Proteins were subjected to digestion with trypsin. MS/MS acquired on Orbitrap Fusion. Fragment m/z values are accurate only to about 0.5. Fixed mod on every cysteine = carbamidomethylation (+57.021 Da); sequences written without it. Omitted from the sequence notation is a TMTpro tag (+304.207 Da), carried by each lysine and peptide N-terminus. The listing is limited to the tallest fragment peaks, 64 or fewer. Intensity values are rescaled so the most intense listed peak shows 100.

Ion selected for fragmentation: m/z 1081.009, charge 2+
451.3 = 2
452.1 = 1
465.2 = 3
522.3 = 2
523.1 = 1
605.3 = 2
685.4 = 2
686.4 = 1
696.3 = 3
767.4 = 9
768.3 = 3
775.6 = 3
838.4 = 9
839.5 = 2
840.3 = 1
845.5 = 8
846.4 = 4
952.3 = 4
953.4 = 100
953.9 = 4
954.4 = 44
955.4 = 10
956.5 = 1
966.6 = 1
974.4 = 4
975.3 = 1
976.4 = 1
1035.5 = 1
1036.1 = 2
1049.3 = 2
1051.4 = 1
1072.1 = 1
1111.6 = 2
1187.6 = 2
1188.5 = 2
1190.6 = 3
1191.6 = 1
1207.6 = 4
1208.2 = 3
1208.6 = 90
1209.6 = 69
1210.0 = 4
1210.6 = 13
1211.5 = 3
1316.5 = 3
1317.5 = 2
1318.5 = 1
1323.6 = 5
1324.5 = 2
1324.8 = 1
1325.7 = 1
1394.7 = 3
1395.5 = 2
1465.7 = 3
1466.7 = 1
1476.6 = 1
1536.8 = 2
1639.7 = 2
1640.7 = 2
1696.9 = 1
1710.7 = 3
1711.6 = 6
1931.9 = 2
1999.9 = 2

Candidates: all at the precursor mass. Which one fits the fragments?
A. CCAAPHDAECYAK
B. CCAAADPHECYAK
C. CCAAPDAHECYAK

B

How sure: firm, 99%
Peaks accounted for: 451.3 is y1; 465.2 is b1; 522.3 is y2; 685.4 is y3; 686.4 is y3 13C; 696.3 is b3; 767.4 is b4; 768.3 is b4 13C; 838.4 is b5; 839.5 is b5 13C; 845.5 is y4; 846.4 is y4 13C; 953.4 is b6; 974.4 is y5; 975.3 is y5 13C; 1190.6 is y7-H2O; 1208.6 is y7; 1209.6 is y7 13C; 1316.5 is b9; 1317.5 is b9 13C; 1323.6 is y8; 1324.5 is y8 13C; 1394.7 is y9; 1395.5 is y9 13C; 1465.7 is y10; 1466.7 is y10 13C; 1476.6 is b10; 1536.8 is y11; 1639.7 is b11; 1640.7 is b11 13C; 1710.7 is b12